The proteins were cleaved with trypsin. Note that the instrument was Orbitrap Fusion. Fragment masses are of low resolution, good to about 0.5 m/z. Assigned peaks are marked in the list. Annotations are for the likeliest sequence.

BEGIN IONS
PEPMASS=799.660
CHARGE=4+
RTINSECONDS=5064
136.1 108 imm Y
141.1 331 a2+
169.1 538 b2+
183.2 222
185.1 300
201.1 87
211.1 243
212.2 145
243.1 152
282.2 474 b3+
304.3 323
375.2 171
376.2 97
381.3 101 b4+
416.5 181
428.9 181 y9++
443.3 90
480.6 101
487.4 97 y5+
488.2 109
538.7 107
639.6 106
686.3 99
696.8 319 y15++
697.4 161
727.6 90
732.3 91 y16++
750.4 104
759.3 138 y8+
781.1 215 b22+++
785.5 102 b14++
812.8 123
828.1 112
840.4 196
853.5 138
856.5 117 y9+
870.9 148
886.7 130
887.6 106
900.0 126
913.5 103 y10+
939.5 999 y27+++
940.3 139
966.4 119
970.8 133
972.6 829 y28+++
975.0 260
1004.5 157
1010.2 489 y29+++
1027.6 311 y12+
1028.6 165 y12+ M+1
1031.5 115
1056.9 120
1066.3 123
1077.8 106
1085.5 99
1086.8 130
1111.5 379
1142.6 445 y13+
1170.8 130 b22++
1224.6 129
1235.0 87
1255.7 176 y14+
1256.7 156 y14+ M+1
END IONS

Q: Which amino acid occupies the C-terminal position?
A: The residue is arginine (R).

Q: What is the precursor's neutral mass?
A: (m/z − 1.00728) × 4 = 3194.611 Da.

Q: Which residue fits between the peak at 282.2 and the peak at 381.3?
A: For a gap of 99.1, the match is valine (V), with residue mass 99.1.

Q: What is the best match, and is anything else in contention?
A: APLVTVDRVDQFDIYAHLDGGGPSGQAGALR (confidence 0.99)

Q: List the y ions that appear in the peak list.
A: y5, y8, y9, y10, y12, y13, y14, y15, y16, y27, y28 and y29.

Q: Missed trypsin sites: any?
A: 1 altogether: after R8.